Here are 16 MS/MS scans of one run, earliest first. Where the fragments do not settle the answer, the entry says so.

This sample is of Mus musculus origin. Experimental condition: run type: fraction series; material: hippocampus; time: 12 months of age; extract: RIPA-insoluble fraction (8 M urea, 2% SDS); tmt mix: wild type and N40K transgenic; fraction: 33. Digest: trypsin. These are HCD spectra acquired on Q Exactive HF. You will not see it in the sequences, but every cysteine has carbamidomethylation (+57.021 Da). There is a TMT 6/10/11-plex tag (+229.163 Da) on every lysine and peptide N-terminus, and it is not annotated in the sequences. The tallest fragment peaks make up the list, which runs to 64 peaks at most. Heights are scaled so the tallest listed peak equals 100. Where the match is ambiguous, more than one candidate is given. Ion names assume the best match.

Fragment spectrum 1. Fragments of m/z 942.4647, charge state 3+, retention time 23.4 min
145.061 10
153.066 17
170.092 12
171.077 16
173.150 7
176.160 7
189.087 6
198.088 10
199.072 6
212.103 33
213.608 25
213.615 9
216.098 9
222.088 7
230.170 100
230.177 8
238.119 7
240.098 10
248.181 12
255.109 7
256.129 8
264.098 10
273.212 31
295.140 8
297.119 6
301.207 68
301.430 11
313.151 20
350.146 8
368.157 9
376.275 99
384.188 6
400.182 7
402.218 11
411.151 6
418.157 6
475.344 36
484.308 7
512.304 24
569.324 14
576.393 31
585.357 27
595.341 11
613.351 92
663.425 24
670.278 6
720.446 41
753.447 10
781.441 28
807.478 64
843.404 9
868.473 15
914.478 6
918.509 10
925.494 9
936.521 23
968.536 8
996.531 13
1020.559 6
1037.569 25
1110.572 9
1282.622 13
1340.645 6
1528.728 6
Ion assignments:
376.275  y1 +K
475.344  y2 +V
576.393  y3 +T
663.425  y4 +S
720.446  y5 +G
807.478  y6 +S
936.521  y7 +Q(+0.98)
1037.569  y8 +T
301.207  b1 +A
512.304  b3 +PN
613.351  b4 +T
781.441  b6 +PA
868.473  b7 +S
925.494  b8 +G
996.531  b9 +A
1110.572  b10 +N
1282.622  b12 +GD
918.509  y7-H2O
595.341  b4-H2O
273.212  a1
484.308  a3
585.357  a4
753.447  a6
968.536  a9
145.061  internal-SG
171.077  internal-ST-H2O
189.087  internal-ST
198.088  internal-NT-H2O
212.103  internal-PN
216.098  internal-NT
238.119  internal-PAS-H2O
256.129  internal-PAS
295.140  internal-PNT-H2O
313.151  internal-PNT
384.188  internal-NTPA
230.170  whole tag
Proposed sequence: APNTPASGANGDGSM(+15.99)SQTQ(+0.98)SGSTVK
Confidence: 0.98
Measured neutral mass: 2824.372 Da

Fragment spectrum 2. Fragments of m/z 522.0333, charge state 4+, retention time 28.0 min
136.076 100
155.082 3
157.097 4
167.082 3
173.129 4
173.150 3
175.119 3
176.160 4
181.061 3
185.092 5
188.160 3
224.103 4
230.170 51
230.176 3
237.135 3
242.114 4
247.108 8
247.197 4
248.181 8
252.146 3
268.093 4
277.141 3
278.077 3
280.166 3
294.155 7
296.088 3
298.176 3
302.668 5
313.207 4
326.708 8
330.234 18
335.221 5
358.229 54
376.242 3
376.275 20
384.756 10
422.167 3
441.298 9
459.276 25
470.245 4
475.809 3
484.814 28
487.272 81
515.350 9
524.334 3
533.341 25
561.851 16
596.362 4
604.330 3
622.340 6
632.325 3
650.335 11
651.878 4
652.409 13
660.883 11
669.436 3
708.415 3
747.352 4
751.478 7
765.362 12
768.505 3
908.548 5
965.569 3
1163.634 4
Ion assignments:
376.275  y1 +K
669.436  y3 +HR
335.221  y3(2+)
768.505  y4 +V
384.756  y4(2+)
441.298  y5(2+) +I
484.814  y6(2+) +S
533.341  y7(2+) +P
561.851  y8(2+) +G
596.362  y9(2+) +S(-18.01)
660.883  y10(2+) +E
358.229  b1 +Q
487.272  b2 +E
650.335  b3 +Y
765.362  b4 +D
515.350  y2-NH3
652.409  y3-NH3
326.708  y3-NH3(2+)
751.478  y4-NH3
376.242  y4-NH3(2+)
475.809  y6-H2O(2+)
524.334  y7-H2O(2+)
651.878  y10-H2O(2+)
470.245  b2-NH3
632.325  b3-H2O
747.352  b4-H2O
330.234  a1
459.276  a2
622.340  a3
155.082  internal-GP
157.097  internal-PS-CO
167.082  internal-PS-H2O
185.092  internal-PS
224.103  internal-S(-18.01)GP
237.135  internal-VH
242.114  internal-GPS
280.166  internal-PSI-H2O
298.176  internal-PSI
136.076  imm Y
230.170  whole tag
Proposed sequence: QEYDES(-18.01)GPSIVHRK
Confidence: 0.85
Other candidates: other, 0.15
Measured neutral mass: 2084.104 Da

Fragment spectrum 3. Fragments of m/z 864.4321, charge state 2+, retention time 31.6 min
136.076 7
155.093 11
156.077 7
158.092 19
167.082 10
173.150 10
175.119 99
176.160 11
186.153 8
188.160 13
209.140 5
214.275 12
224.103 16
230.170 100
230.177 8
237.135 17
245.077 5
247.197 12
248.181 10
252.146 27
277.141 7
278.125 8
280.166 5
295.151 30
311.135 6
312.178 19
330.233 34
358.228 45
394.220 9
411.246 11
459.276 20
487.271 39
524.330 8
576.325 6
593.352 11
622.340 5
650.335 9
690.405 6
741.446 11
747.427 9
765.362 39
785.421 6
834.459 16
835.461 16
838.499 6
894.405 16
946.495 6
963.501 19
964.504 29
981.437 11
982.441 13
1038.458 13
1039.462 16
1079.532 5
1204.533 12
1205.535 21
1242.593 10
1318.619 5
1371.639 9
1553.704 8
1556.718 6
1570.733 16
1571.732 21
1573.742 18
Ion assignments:
175.119  y1 +R
312.178  y2 +H
411.246  y3 +V
524.330  y4 +I
593.352  y5 +S(-18.01)
690.405  y6 +P
747.427  y7 +G
834.459  y8 +S
963.501  y9 +E
358.228  b1 +Q
487.271  b2 +E
650.335  b3 +Y
765.362  b4 +D
894.405  b5 +E
981.437  b6 +S
1038.458  b7 +G
1204.533  b9 +PS(-18.01)
158.092  y1-NH3
295.151  y2-NH3
394.220  y3-NH3
576.325  y5-NH3
330.233  a1
459.276  a2
622.340  a3
167.082  internal-PS(-18.01)
209.140  internal-VH-CO
224.103  internal-GPS(-18.01)
237.135  internal-VH
245.077  internal-DE
280.166  internal-PS(-18.01)I
311.135  internal-SGPS(-18.01)
136.076  imm Y
230.170  whole tag
835.461  y8+i
982.441  b6+i
1039.462  b7+i
Proposed sequence: QEYDESGPS(-18.01)IVHR
Confidence: 0.90
Measured neutral mass: 1726.850 Da

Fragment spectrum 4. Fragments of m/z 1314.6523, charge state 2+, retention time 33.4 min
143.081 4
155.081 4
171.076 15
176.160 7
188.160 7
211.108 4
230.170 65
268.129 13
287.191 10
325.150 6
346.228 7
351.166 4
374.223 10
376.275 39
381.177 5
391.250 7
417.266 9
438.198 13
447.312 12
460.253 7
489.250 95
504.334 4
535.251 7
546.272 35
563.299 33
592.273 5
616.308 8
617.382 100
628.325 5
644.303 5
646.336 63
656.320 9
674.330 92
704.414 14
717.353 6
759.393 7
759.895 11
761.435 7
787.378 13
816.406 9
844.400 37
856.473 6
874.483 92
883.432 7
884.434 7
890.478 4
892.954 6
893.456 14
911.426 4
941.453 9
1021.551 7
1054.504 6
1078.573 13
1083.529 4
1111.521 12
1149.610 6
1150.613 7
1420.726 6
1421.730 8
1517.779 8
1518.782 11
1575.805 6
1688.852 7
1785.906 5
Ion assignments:
376.275  y1 +K
447.312  y2 +A
504.334  y3 +G
617.382  y4 +P(+15.99)
704.414  y5 +S
761.435  y6 +G
874.483  y7 +P(+15.99)
1021.551  y8 +F
1078.573  y9 +G
1149.610  y10 +A
1420.726  y13 +P(+15.99)GT
1517.779  y14 +P
759.393  y14(2+)
892.954  y17(2+) +PP(+15.99)G
287.191  b1 +G
374.223  b2 +S
489.250  b3 +D
546.272  b4 +G
674.330  b5 +Q
787.378  b6 +P(+15.99)
844.400  b7 +G
941.453  b8 +P
1054.504  b9 +P(+15.99)
1111.521  b10 +G
856.473  y7-H2O
884.434  y17-NH3(2+)
656.320  b5-H2O
346.228  a2
646.336  a5
816.406  a7
1083.529  a10
143.081  internal-P(+15.99)G-CO
155.081  internal-GP
171.076  internal-P(+15.99)G
211.108  internal-PP(+15.99)
268.129  internal-P(+15.99)GP
325.150  internal-GPP(+15.99)G
381.177  internal-P(+15.99)GPP(+15.99)
438.198  internal-P(+15.99)GPP(+15.99)G
535.251  internal-P(+15.99)GPP(+15.99)GP
230.170  whole tag
759.895  y14(2+)+i
1150.613  y10+i
1421.730  y13+i
1518.782  y14+i
Proposed sequence: GSDGQP(+15.99)GPP(+15.99)GPP(+15.99)GTAGFP(+15.99)GSP(+15.99)GAK
Confidence: 0.75
Other candidates: other, 0.25
Measured neutral mass: 2627.290 Da

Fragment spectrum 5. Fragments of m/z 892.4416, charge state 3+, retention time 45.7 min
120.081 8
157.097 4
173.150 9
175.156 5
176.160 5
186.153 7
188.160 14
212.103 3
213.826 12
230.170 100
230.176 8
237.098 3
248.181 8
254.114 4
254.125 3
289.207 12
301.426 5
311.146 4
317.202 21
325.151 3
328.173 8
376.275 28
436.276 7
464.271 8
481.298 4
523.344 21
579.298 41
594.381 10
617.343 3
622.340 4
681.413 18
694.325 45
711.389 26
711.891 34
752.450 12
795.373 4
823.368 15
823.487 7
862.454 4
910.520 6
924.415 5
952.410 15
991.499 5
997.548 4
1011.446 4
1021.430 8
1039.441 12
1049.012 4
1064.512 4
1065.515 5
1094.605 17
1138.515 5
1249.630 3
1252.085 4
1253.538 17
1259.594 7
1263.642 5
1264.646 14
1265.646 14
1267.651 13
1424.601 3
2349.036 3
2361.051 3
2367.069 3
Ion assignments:
376.275  y1 +K
523.344  y2 +F
594.381  y3 +A
681.413  y4 +S
752.450  y5 +A
823.487  y6 +A
910.520  y7 +S
997.548  y8 +S
1094.605  y9 +P
711.389  y12(2+) +GNR
317.202  b1 +S
464.271  b2 +F
579.298  b3 +D
694.325  b4 +D
823.368  b5 +E
952.410  b6 +E
1039.441  b7 +S
1138.515  b8 +V
1253.538  b9 +D
1424.601  b11 +GN
617.343  y10-NH3(2+)
1021.430  b7-H2O
289.207  a1
436.276  a2
795.373  a5
924.415  a6
1011.446  a7
328.173  internal-GNR
120.081  imm F
230.170  whole tag
711.891  y12(2+)+i
Proposed sequence: SFDDEESVDGNRPSSAASAFK picked at isotope +1
Confidence: 0.85
Other candidates: other, 0.15
Measured neutral mass: 2674.303 Da (M+1 peak)

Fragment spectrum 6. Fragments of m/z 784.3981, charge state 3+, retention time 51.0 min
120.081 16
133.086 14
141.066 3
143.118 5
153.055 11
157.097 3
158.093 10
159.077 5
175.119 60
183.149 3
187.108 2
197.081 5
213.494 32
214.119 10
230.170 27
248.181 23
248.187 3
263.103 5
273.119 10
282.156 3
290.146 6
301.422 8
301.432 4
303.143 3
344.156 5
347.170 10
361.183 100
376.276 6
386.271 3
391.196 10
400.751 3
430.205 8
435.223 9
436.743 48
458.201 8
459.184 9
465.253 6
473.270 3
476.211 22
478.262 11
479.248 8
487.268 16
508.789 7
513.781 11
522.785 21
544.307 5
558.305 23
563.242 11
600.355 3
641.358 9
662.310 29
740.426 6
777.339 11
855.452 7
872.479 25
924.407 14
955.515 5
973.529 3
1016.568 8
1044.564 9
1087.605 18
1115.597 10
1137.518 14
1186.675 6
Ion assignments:
175.119  y1 +R
290.146  y2 +D
361.183  y3 +A
476.211  y4 +N(+0.98)
563.242  y5 +S
662.310  y6 +V
777.339  y7 +D
924.407  y8 +F
1137.518  y11 +GGV
386.271  b1 +R
872.479  b7
436.743  b7(2+)
973.529  b8 +T
487.268  b8(2+)
1044.564  b9 +A
522.785  b9(2+)
1115.597  b10 +A
558.305  b10(2+)
158.093  y1-NH3
273.119  y2-NH3
344.156  y3-NH3
458.201  y4-H2O
459.184  y4-NH3
641.358  b5-NH3
740.426  b6-NH3
855.452  b7-NH3
955.515  b8-H2O
478.262  b8-H2O(2+)
513.781  b9-H2O(2+)
1016.568  a9
1087.605  a10
141.066  internal-GT-H2O
157.097  internal-GV
159.077  internal-GT
187.108  internal-VS
214.119  internal-GGV
263.103  internal-FD
120.081  imm F
230.170  whole tag
Proposed sequence: RGTGGVDTAAVGGVFDVSN(+0.98)ADR
Confidence: 0.99
Measured neutral mass: 2350.172 Da

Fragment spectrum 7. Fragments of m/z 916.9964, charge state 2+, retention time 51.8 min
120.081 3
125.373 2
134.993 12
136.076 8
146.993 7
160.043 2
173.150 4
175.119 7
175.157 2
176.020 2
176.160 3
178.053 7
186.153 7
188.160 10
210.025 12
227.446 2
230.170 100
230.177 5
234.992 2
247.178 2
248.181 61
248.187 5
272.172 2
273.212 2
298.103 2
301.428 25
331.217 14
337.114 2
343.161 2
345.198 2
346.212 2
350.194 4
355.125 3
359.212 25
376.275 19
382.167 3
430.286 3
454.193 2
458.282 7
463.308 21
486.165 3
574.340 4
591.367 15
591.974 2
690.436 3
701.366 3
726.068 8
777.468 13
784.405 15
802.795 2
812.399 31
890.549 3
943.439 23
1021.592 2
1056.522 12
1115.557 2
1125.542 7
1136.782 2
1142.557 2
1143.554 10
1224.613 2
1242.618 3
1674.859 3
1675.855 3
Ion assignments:
376.275  y1 +K
463.308  y2 +S
591.367  y3 +Q
690.436  y4 +V
777.468  y5 +S
890.549  y6 +L
1021.592  y7 +M
359.212  b1 +E
458.282  b2 +V
812.399  b5 +D(-18.01)EQ
943.439  b6 +M
1056.522  b7 +L
1143.554  b8 +S
1242.618  b9 +V
574.340  y3-NH3
1125.542  b8-H2O
1224.613  b9-H2O
331.217  a1
430.286  a2
784.405  a5
1115.557  a8
337.114  internal-D(-18.01)EQ-H2O
355.125  internal-D(-18.01)EQ
454.193  internal-VD(-18.01)EQ
486.165  internal-D(-18.01)EQM
230.170  whole tag
Proposed sequence: EVD(-18.01)EQMLSVQSK
Confidence: 0.75
Other candidates: EVDE(-18.01)QMLSVQSK, 0.10
The peaks do not settle the modification site.
Measured neutral mass: 1831.978 Da

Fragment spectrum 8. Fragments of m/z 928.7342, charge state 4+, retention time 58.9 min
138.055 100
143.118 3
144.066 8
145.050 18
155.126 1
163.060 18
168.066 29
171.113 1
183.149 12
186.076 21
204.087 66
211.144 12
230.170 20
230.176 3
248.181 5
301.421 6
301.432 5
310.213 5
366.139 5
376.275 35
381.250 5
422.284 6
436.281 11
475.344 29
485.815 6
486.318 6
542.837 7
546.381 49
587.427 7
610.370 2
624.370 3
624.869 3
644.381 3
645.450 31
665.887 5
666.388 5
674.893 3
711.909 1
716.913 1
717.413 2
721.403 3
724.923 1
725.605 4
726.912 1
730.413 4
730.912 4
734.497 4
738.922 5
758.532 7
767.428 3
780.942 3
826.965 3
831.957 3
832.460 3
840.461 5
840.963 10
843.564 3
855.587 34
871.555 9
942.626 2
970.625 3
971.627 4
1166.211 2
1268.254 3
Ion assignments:
624.370  b7(2+)
674.893  b8(2+) +T
738.922  b9(2+) +Q
767.428  b10(2+) +G
665.887  b8-H2O(2+)
730.413  b9-NH3(2+)
624.869  b7(2+)+i
666.388  b8-H2O(2+)+i
730.912  b9-NH3(2+)+i
Proposed sequence: KQNAYIATQGPLPETMGDFWRMVWEQR picked at isotope +1
Confidence: 0.50
Other candidates: other, 0.50
Measured neutral mass: 3710.908 Da (M+1 peak)

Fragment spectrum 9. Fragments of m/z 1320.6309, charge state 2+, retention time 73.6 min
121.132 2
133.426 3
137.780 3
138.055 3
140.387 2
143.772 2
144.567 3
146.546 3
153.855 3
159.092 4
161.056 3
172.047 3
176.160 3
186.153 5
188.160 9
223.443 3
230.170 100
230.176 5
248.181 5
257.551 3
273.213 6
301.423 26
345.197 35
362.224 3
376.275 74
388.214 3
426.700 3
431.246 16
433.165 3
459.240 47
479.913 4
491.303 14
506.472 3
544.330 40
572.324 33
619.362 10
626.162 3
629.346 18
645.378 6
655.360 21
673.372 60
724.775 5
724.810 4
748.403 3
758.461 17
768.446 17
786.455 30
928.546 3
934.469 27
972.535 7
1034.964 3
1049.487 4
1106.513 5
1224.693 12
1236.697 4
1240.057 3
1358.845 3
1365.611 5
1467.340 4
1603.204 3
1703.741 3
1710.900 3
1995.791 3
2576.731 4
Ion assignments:
376.275  y1 +K
491.303  y2 +N(+0.98)
619.362  y3 +Q
748.403  y4 +E
934.469  y6 +GE
1049.487  y7 +D
1106.513  y8 +G
1365.611  y10 +MQ
1034.964  y16(2+)
345.197  b1 +D
459.240  b2 +N
572.324  b3 +L
673.372  b4 +T
786.455  b5 +L
972.535  b6 +W
655.360  b4-H2O
768.446  b5-H2O
431.246  a2
544.330  a3
645.378  a4
758.461  a5
159.092  imm W
230.170  whole tag
Proposed sequence: DNLTLWTSDMQGDGEEQN(+0.98)K
Confidence: 0.99
Measured neutral mass: 2639.247 Da

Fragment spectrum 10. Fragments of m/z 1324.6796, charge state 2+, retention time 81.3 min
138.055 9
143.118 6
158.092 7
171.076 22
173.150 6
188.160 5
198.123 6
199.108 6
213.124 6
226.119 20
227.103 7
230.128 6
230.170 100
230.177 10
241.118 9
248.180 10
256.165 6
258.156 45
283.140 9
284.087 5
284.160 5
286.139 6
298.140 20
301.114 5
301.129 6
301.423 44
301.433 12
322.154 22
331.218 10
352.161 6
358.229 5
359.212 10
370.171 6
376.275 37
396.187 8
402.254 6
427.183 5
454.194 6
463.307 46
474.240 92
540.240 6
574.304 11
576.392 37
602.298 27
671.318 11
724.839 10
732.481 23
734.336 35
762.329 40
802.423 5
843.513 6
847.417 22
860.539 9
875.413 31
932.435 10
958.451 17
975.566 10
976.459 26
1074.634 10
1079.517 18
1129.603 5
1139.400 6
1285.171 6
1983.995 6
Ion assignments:
376.275  y1 +K
463.307  y2 +S
576.392  y3 +I
732.481  y5 +GV
860.539  y6 +Q
975.566  y7 +D
1074.634  y8 +V
359.212  b1 +E
474.240  b2 +D
602.298  b3 +Q
762.329  b4 +C
875.413  b5 +L
976.459  b6 +T
843.513  y6-NH3
958.451  b6-H2O
331.218  a1
574.304  a3
734.336  a4
847.417  a5
199.108  internal-TP
227.103  internal-PE
298.140  internal-PEA
301.114  internal-DQG
230.170  whole tag
Proposed sequence: EDQCLTPEAWN(+0.98)VDQGVISK
Confidence: 0.45
Other candidates: EDQCLTPEAWNVDQGVISK picked at isotope +1, 0.40
The 1 Da shift has two readings: isotope or deamidation.
Measured neutral mass: 2647.345 Da

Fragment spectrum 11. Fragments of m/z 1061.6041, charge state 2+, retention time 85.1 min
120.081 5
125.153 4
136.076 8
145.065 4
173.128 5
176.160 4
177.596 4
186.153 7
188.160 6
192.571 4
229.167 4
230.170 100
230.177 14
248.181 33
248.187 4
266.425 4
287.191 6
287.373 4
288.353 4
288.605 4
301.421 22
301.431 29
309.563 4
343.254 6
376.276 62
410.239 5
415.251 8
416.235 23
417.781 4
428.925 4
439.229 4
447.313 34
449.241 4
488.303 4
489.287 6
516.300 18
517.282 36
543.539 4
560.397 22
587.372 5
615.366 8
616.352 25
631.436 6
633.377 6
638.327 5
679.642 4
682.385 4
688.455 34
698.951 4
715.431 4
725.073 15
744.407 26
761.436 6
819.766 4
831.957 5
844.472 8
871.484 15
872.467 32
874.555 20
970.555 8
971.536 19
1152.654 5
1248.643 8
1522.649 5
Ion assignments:
376.276  y1 +K
447.313  y2 +A
560.397  y3 +L
631.436  y4 +A
688.455  y5 +G
874.555  y7 +SV
287.191  b1 +G
416.235  b2 +Q(+0.98)
517.282  b3 +T
616.352  b4 +V
744.407  b5 +Q
872.467  b6 +Q
971.536  b7 +V
1248.643  b9 +YN
489.287  a3
844.472  a6
136.076  imm Y
230.170  whole tag
Proposed sequence: GQ(+0.98)TVQQVYNSVGALAK
Confidence: 0.80
Other candidates: GQTVQ(+0.98)QVYNSVGALAK, 0.15
The peaks do not settle the modification site.
Measured neutral mass: 2121.194 Da

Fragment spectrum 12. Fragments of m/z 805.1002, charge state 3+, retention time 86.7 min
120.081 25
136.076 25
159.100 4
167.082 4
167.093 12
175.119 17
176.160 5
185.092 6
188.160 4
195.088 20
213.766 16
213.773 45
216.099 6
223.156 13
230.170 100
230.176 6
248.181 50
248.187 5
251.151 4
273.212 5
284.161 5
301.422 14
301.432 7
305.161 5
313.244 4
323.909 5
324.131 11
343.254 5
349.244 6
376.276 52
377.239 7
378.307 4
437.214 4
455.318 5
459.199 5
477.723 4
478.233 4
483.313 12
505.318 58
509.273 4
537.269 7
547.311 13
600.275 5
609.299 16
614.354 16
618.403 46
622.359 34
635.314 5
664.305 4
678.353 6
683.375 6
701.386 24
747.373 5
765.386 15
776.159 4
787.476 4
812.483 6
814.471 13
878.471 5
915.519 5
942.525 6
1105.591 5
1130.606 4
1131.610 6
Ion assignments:
376.276  y1 +K
505.318  y2 +E
618.403  y3 +I
812.483  y5 +GH
547.311  b3 +M(+15.99)GL
678.353  b4 +M
765.386  b5 +S
878.471  b6 +L
483.313  b3-CH4SO
614.354  b4-CH4SO
701.386  b5-CH4SO
747.373  b5-H2O
814.471  b6-CH4SO
915.519  b7-CH4SO
1130.606  b9-CH4SO
324.131  internal-EGH
437.214  internal-EGHI
136.076  imm Y
230.170  whole tag
1131.610  b9-CH4SO+i
Proposed sequence: M(+15.99)GLMSLTTNLYEGHIEK picked at isotope +2
Confidence: 0.98
Measured neutral mass: 2412.279 Da (M+2 peak)

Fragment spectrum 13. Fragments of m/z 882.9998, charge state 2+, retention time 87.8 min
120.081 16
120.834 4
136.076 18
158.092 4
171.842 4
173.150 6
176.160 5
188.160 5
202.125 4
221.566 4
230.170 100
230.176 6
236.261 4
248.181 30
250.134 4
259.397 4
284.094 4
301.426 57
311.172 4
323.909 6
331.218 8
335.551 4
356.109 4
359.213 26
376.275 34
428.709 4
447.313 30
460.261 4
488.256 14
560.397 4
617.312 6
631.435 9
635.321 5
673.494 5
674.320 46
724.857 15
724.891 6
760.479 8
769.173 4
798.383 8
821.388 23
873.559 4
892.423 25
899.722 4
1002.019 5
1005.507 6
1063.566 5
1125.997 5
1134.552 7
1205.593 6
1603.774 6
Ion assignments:
376.275  y1 +K
447.313  y2 +A
560.397  y3 +L
631.435  y4 +A
760.479  y5 +E
873.559  y6 +I
359.213  b1 +E
488.256  b2 +Q(+0.98)
674.320  b4 +AD
821.388  b5 +F
892.423  b6 +A
1005.507  b7 +I
1134.552  b8 +E
1205.593  b9 +A
331.218  a1
460.261  a2
120.081  imm F
230.170  whole tag
Proposed sequence: EQ(+0.98)ADFAIEALAK
Confidence: 0.70
Other candidates: EQ(+0.98)ADFALEALAK, 0.30
Leucine and isoleucine cannot be told apart here.
Measured neutral mass: 1763.985 Da

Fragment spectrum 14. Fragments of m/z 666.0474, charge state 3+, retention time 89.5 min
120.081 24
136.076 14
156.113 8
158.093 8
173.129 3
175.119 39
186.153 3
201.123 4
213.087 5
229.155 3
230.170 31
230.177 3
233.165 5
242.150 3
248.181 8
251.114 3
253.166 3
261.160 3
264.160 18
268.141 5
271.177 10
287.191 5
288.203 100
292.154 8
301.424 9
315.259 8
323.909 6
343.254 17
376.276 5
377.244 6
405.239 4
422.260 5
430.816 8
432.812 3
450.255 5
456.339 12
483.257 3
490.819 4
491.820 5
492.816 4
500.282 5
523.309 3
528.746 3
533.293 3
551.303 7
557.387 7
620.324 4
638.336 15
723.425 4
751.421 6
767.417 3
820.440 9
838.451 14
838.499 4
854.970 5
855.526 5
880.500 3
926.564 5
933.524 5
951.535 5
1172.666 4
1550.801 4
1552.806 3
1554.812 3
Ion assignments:
175.119  y1 +R
288.203  y2 +L
500.282  y4 +PD
854.970  y14(2+)
287.191  b1 +G
450.255  b2 +Y
551.303  b3 +T
638.336  b4 +S
751.421  b5 +L
838.451  b6 +S
951.535  b7 +L
158.093  y1-NH3
271.177  y2-NH3
483.257  y4-NH3
767.417  y6-NH3
880.500  y7-NH3
533.293  b3-H2O
620.324  b4-H2O
820.440  b6-H2O
933.524  b7-H2O
422.260  a2
523.309  a3
723.425  a5
173.129  internal-SL-CO
201.123  internal-SL
213.087  internal-PD
233.165  internal-LF-CO
242.150  internal-LQ
261.160  internal-LF
120.081  imm F
136.076  imm Y
230.170  whole tag
Proposed sequence: GYTSLSLFLQRPDLR picked at isotope +1
Confidence: 0.99
Measured neutral mass: 1995.120 Da (M+1 peak)

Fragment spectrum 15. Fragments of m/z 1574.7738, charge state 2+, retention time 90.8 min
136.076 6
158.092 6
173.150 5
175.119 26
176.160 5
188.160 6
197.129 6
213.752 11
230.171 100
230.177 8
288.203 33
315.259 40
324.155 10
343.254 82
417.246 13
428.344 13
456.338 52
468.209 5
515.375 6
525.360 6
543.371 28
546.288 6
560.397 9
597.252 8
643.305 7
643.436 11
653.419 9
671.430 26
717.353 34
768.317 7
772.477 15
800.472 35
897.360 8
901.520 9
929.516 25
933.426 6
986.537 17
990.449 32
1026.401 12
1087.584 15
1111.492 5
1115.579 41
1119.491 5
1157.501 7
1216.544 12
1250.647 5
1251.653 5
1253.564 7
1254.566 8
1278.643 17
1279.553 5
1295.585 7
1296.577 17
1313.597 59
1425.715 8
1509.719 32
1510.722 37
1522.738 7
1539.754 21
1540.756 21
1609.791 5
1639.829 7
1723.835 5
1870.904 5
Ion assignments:
175.119  y1 +R
288.203  y2 +L
417.246  y3 +E
546.288  y4 +E
717.353  y6 +GN
933.426  y8 +SE
990.449  y9 +G
1119.491  y10 +E
1216.544  y11 +P
1313.597  y12 +P
1509.719  y14 +PV
343.254  b1 +L
456.338  b2 +L
543.371  b3 +S
671.430  b4 +Q
800.472  b5 +E
929.516  b6 +E
986.537  b7 +G
1115.579  b8 +E
1278.643  b9 +Y
1425.715  b10 +F
1539.754  b11 +N
158.092  y1-NH3
643.305  y5-NH3
1295.585  y12-H2O
1296.577  y12-NH3
525.360  b3-H2O
653.419  b4-H2O
1522.738  b11-NH3
315.259  a1
428.344  a2
515.375  a3
643.436  a4
772.477  a5
901.520  a6
1087.584  a8
1250.647  a9
197.129  internal-VP
324.155  internal-PPE
468.209  internal-PPEGS
597.252  internal-PPEGSE
136.076  imm Y
230.171  whole tag
1251.653  a9+i
1510.722  y14+i
1540.756  b11+i
Proposed sequence: LLSQEEGEYFNVPVPPEGSEGNEELR picked at isotope +1
Confidence: 0.70
Other candidates: LLSQEEGEYFN(+0.98)VPVPPEGSEGNEELR, 0.10; other, 0.20
The 1 Da shift has two readings: isotope or deamidation.
Measured neutral mass: 3147.533 Da (M+1 peak)

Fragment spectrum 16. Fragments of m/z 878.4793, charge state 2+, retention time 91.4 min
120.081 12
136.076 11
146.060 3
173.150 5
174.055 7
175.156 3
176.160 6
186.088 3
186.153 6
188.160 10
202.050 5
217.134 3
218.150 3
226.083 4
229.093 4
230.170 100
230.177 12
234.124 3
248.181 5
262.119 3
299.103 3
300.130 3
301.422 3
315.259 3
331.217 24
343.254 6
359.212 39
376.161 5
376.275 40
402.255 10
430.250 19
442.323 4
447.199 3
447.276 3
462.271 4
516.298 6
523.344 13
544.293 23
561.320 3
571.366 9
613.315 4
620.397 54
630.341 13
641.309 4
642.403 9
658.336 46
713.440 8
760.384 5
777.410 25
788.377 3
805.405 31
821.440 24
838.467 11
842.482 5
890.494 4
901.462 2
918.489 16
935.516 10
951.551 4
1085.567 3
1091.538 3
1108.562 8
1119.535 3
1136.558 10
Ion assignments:
376.275  y1 +K
523.344  y2 +F
620.397  y3 +P
838.467  y4 +W(+31.99)
951.551  y5 +L
359.212  b1 +E
430.250  b2 +A
544.293  b3 +N
658.336  b4 +N
805.405  b5 +F
918.489  b6 +L
1136.558  b7 +W(+31.99)
821.440  y4-NH3
641.309  b4-NH3
788.377  b5-NH3
901.462  b6-NH3
1119.535  b7-NH3
331.217  a1
402.255  a2
516.298  a3
630.341  a4
777.410  a5
890.494  a6
1108.562  a7
186.088  internal-AN
229.093  internal-NN
234.124  internal-NF-CO
262.119  internal-NF
300.130  internal-ANN
376.161  internal-NNF
447.199  internal-ANNF
120.081  imm F
230.170  whole tag
Proposed sequence: EANNFLW(+31.99)PFK
Confidence: 0.90
Measured neutral mass: 1754.944 Da